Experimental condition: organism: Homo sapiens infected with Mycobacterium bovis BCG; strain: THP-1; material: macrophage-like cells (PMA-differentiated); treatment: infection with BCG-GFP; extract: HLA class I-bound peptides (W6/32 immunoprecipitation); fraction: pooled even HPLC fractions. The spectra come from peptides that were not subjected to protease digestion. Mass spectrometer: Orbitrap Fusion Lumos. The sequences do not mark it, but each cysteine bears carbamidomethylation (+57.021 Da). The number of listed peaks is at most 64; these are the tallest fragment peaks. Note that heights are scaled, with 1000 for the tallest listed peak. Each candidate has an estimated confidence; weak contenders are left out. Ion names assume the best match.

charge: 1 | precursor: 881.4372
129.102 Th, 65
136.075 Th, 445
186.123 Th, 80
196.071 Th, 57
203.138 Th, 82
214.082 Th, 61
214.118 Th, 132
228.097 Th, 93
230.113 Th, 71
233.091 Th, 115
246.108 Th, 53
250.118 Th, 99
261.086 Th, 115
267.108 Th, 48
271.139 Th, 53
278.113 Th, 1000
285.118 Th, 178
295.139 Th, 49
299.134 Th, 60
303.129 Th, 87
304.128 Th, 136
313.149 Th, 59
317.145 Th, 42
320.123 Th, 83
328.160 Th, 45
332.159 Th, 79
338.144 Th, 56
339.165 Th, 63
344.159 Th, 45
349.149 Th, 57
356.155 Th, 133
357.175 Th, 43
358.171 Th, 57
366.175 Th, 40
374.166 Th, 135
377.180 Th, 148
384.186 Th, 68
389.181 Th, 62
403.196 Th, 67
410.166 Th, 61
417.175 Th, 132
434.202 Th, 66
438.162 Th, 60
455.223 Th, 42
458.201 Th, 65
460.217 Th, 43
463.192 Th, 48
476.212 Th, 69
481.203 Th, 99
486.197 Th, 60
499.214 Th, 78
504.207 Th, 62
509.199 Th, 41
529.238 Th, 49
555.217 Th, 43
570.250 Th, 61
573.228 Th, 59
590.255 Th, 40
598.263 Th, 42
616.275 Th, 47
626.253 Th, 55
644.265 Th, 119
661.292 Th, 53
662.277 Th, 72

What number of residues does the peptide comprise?
Length: 9 residues.

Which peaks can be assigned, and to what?
203.138 = y2+ +AL; 278.113 = b2+ +YN; 377.180 = b3+ +V; 434.202 = b4+ +G; 417.175 = b4-NH3+; 504.207 = b5-NH3+; 590.255 = b6-H2O+; 661.292 = b7-H2O+; 662.277 = b7-NH3+; 250.118 = a2+; 228.097 = int SSA-H2O; 230.113 = int SAA; 246.108 = int SSA; 271.139 = int NVG; 303.129 = int GSSA; 317.145 = int SSAA; 358.171 = int NVGS; 136.075 = imm Y

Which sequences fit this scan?
YNVGSSAAL
Confidence: very high

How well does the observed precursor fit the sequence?
A theoretical m/z of 881.4363 puts the error at +1.0 ppm.

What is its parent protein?
Translocon-associated protein subunit beta (SSR2, P43308, Homo sapiens), residues 47 to 55.

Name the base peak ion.
mz=278.113; ion=b2+; description=the first 2 residues (YN), charge 1+